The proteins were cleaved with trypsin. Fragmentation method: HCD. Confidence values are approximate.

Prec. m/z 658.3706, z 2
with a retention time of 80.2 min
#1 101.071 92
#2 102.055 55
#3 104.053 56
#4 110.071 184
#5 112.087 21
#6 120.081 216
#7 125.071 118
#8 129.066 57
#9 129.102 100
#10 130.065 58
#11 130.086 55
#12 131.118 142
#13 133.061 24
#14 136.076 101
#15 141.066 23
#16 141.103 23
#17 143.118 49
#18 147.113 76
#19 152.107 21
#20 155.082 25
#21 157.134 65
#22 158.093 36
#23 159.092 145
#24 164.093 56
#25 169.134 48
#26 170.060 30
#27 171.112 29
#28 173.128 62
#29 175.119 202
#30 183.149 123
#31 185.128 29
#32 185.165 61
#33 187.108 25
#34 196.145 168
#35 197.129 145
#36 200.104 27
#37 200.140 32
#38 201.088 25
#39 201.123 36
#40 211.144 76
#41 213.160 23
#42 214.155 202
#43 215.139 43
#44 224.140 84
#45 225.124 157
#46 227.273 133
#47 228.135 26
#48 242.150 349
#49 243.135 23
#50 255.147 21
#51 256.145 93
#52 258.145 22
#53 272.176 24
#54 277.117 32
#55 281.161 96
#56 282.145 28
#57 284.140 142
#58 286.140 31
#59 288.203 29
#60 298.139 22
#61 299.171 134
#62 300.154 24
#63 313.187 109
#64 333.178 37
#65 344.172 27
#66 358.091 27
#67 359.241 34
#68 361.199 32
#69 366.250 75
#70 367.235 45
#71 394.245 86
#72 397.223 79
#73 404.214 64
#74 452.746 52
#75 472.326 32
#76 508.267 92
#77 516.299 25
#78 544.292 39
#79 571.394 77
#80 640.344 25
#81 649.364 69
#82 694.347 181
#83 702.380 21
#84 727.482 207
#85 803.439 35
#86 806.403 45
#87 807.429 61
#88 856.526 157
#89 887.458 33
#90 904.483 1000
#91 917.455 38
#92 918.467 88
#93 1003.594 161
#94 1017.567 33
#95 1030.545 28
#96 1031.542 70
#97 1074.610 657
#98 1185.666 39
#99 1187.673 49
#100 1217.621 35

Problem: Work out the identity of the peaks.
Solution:
175.119  y1
361.199  y2
508.267  y3
694.347  y4
807.429  y5
904.483  y6
452.746  y6 2+
1017.567  y7
1187.673  y9
242.150  b2
299.171  b3
158.093  y1-NH3
344.172  y2-NH3
887.458  y6-NH3
224.140  b2-H2O
225.124  b2-NH3
281.161  b3-H2O
282.145  b3-NH3
394.245  b4-H2O
101.071  a1
214.155  a2
649.364  p-H2O 2+
143.118  LG-CO internal
171.112  LG internal
183.149  LP-CO internal
211.144  LP internal
397.223  PLW internal
544.292  PLWF internal
112.087  Imm-R-NH3
120.081  Imm-F
159.092  Imm-W

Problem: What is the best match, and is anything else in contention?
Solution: QLGLPLWFWR (high)
Apparently also in the isolation window: LQAFEGVVIAIR (2+, m/z 658.39): y2 288.203, b3 313.187, y3 359.241, y4 472.326, y5 571.394, y7 727.482, y8 856.526, y9 1003.594